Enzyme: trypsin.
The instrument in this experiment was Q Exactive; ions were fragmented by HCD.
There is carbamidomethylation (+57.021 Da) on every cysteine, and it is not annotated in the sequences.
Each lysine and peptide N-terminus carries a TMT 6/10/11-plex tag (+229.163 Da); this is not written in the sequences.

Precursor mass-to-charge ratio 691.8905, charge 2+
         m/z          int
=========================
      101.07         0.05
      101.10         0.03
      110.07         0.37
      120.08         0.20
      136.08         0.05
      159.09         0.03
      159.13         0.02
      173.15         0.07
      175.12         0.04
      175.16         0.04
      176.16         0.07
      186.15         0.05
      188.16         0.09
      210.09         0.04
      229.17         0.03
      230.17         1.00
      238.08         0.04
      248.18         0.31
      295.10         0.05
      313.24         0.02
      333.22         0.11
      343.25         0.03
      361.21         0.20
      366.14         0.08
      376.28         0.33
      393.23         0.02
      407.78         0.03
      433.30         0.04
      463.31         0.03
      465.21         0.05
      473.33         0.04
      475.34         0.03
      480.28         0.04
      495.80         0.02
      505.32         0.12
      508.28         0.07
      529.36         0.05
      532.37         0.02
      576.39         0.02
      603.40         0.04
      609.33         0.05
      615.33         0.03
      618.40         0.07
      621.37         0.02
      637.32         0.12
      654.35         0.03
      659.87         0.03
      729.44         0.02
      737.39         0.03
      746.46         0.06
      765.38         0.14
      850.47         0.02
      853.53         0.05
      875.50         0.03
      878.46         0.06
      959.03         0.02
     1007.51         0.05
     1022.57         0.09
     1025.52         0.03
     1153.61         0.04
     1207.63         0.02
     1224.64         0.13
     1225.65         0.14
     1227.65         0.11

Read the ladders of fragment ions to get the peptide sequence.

The precursor appears at m/z 691.8905 with charge 2+; its neutral mass is 1381.766 Da.

The y ions, taken from the C-terminus, build up from water plus a proton (19.018):
y1 376.28: +357.26 = K(+229.16)
y2 505.32: +129.04 = E
y3 618.40: +113.08 = L/I
y4 746.46: +128.06 = Q
y5 875.50: +129.04 = E
y6 1022.57: +147.07 = F
MH+ exceeds the last y ion by 360.20, corresponding to M with the terminal +229.16

b series from the N-terminal end, starting value H+ (1.007):
b1 361.21: +360.20 = M with the terminal +229.16
b2 508.28: +147.07 = F
b3 637.32: +129.04 = E
b4 765.38: +128.06 = Q
b5 878.46: +113.08 = L/I
b6 1007.51: +129.05 = E
Taking water and the last b ion from MH+ leaves 357.25 = K(+229.16)

Answer: the peptide is MFEQIEK, with calculated mass 1381.768 Da. The mass differences alone cannot distinguish L from I.

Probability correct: 99%
Interpreted peaks: imm(Q) 101.07 | imm(F) 120.08 | intact tag 230.17 | a1 333.22 | b1 361.21 | y1 376.28 | a2 480.28 | y2 505.32 | b2 508.28 | a3 609.33 | y3 618.40 | b3 637.32 | y4-17 729.44 | a4 737.39 | y4 746.46 | b4 765.38 | a5 850.47 | y5 875.50 | b5 878.46 | b6 1007.51 | y6 1022.57